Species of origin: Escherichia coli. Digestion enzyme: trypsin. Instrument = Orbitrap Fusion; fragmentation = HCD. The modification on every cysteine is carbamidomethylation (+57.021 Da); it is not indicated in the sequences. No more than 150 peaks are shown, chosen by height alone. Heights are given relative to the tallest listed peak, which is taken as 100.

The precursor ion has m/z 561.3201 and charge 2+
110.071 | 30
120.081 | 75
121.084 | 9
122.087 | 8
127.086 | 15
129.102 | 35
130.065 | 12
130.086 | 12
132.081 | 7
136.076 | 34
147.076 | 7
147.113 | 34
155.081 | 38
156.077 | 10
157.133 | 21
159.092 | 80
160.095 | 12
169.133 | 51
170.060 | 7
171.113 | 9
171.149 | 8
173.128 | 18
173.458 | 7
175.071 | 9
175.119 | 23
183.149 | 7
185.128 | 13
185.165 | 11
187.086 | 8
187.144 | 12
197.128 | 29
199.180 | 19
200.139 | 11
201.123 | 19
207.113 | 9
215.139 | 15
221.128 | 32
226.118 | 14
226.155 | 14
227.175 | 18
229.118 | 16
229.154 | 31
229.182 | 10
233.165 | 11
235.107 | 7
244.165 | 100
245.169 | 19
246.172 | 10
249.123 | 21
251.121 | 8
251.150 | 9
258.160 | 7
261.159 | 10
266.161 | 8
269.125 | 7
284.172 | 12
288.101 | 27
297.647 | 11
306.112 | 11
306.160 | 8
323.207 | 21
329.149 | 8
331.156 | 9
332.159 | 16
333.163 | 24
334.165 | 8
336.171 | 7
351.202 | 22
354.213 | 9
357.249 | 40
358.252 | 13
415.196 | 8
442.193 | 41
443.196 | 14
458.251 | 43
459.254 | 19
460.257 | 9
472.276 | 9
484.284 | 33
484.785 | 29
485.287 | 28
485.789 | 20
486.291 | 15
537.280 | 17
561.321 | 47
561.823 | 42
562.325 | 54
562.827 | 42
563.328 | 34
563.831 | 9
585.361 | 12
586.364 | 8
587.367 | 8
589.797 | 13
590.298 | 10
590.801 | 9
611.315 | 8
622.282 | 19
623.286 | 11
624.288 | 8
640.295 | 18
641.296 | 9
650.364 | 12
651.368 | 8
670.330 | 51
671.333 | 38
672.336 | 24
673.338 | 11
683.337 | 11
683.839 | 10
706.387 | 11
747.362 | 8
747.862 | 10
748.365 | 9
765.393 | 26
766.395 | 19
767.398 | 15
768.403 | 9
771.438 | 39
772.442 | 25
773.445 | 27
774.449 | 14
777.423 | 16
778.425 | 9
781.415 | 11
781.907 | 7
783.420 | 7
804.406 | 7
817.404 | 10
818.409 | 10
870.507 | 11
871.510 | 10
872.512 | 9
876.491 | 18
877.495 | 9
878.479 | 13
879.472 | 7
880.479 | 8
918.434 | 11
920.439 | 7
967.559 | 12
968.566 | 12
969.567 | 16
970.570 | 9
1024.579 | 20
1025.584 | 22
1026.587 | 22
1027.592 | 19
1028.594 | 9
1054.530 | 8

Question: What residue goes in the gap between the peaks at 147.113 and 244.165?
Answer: The observed gap, 97.052, agrees with the residue mass of proline (P), 97.053.

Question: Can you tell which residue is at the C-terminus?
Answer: Residue: lysine (K).

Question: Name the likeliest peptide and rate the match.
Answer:
* PGPVWIDIPK, probability 99%

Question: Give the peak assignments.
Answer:
  244.165 y2
  159.092 imm W
  562.325 precursor^2 2nd isotope
  561.321 precursor^2
  561.823 precursor^2 isotope
  562.827 precursor^2 3rd isotope
  357.249 y3
  771.438 y6
  155.081 b2
  129.102 y1-18
  147.113 y1
  484.284 y8^2
  484.785 y8^2 isotope
  485.287 y8^2 2nd isotope
  765.393 b7
  772.442 y6 isotope
  1025.584 y9 isotope
  351.202 b4
  1026.587 y9 2nd isotope
  323.207 a4
  1024.579 y9
  485.789 y8^2 3rd isotope
  1027.592 y9 3rd isotope
  245.169 y2 isotope
  766.395 b7 isotope
  537.280 b5
  767.398 b7 2nd isotope
  127.086 a2
  226.155 y2-18
  358.252 y3 isotope
  878.479 b8
  585.361 y5
  968.566 y8 isotope
  130.086 y1-17
  967.559 y8
  160.095 imm W isotope
  650.364 b6
  870.507 y7
  871.510 y7 isotope
  768.403 b7 3rd isotope
  472.276 y4
  872.512 y7 2nd isotope
  415.196 int(WID)
  651.368 b6 isotope
  611.315 int(PVWID)
  586.364 y5 isotope

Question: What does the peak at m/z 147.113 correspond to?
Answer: The m/z 147.113 peak is y1, meaning the last residue (K), charge 1+.